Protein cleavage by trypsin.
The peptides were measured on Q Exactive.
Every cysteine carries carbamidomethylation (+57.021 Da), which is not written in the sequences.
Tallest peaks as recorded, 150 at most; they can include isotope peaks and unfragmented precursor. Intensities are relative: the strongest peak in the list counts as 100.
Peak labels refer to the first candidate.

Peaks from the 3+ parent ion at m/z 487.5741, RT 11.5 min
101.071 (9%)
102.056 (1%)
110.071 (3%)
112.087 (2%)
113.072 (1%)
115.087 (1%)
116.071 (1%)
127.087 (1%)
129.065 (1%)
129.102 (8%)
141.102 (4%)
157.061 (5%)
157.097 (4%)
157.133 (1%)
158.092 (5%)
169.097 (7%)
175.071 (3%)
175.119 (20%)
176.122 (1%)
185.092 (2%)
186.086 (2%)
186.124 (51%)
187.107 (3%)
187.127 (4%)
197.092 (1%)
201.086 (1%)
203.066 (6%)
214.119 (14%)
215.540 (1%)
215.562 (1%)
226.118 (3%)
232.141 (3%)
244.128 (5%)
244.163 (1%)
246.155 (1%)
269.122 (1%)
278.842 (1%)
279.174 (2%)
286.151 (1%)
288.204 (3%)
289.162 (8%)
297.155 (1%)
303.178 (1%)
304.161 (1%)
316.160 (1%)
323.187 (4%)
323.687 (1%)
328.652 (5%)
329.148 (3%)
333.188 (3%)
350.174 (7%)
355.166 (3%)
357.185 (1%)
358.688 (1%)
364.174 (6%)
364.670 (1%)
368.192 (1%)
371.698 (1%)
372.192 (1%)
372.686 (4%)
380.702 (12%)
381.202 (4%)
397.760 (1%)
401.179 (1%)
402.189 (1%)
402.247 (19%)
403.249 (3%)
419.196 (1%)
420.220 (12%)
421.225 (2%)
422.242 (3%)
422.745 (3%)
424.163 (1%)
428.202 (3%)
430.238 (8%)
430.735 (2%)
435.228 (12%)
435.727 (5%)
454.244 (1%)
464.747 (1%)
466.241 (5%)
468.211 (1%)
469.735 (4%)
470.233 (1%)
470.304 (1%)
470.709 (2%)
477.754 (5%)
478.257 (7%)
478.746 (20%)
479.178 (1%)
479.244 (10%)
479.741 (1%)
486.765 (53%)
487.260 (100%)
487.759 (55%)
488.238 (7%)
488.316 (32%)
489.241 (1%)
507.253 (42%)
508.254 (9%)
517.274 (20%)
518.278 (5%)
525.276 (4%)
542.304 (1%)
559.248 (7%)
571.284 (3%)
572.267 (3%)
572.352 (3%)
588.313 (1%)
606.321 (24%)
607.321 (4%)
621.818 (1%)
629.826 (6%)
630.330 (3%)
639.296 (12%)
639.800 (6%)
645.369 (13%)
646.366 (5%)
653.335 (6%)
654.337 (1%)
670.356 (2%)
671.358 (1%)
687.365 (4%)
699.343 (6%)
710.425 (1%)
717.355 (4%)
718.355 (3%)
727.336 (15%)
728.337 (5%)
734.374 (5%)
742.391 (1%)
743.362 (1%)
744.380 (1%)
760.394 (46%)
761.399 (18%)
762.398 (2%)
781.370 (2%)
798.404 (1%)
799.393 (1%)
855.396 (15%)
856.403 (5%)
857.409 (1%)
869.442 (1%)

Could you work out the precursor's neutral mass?
The expression (m/z − 1.00728) × 3 evaluates to 1459.700 Da.

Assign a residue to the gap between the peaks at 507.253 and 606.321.
The gap equals 99.068 and corresponds to valine (V), which has a residue mass of 99.068.

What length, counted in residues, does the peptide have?
The peptide has 14 residues.

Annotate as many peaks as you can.
y(5): 507.253
y(6): 606.321
y(1): 175.119
b(7): 727.336
b(8): 855.396
y(4): 420.220
y(5) M+1: 508.254
immonium Q: 101.071
b(5): 559.248
y(12)^2+: 629.826
b(2): 203.066
b(7)^2+: 364.174
a(7): 699.343
b(7) M+1: 728.337
b(8) M+1: 856.403
y(7): 734.374
b(6)^2+: 328.652
y(1)-NH3: 158.092
y(6) M+1: 607.321
y(7)-NH3: 717.355
b(7)-H2O^2+: 355.166
b(8)^2+: 428.202
y(12)^2+ M+1: 630.330
y(3): 333.188
a(2): 175.071
y(2): 232.141
y(7)-NH3 M+1: 718.355
immonium R-NH3: 112.087
y(4) M+1: 421.225
int AREP: 454.244
y(7)-H2O^2+: 358.688
y(6)-H2O: 588.313
int PAQ: 297.155
y(1) M+1: 176.122
b(8) M+2: 857.409
b(8)-H2O^2+: 419.196
y(3)-NH3: 316.160
immonium E: 102.056

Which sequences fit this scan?
SDAREPAQVSSTGR
ID confidence: very high, 99%
Probably mixed in: NVDKDLGGR (2+, m/z 487.26): b(2) 214.119, y(3) 289.162, b(3) 329.148, y(4) 402.247, y(5) 517.274, b(5) 572.267, y(6) 645.369, y(7) 760.394, b(8) 799.393